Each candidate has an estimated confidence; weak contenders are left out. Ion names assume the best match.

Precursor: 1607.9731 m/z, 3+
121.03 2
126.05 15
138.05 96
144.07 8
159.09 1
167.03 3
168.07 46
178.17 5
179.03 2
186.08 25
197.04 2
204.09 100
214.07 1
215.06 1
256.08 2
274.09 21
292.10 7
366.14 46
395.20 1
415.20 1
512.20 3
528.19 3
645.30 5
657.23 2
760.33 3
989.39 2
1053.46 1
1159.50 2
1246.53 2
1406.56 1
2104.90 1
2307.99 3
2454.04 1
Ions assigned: y3 at 395.20; y5 at 645.30; y6 at 760.33; y8 at 989.39; y10 at 1159.50; y11 at 1246.53; y12 at 1406.56; b3 at 415.20; ox HexNAc fragment at 138.05; ox HexNAc fragment at 144.07; ox HexNAc-2H2O at 168.07; ox HexNAc-H2O at 186.08; ox HexNAc at 204.09; ox NeuAc-H2O at 274.09; ox NeuAc at 292.10; ox HexHexNAc at 366.14; ox HexHexNAcFuc at 512.20; ox Hex2HexNAc at 528.19; ox HexHexNAcNeuAc at 657.23; Y0 at 2104.90; Y1 at 2307.99; Y1+Fuc at 2454.04; imm(W) at 159.09
Peptide matches:
1) LDWLGNC[Carbamidomethyl]SGLNDDSYGYR, glycosylated (about 2717 Da of glycan, composition uncertain) [fairly high, 90%]
Neutral mass: 4820.897 Da

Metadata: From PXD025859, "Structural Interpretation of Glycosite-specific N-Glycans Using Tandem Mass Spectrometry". The sample: organism: Mus musculus; material: brain; treatment: untreated; extract: C18 desalting, MAX then HILIC glycopeptide enrichment. The sample was digested using trypsin. MS instrument: Orbitrap Fusion Lumos | fragmentation: HCD.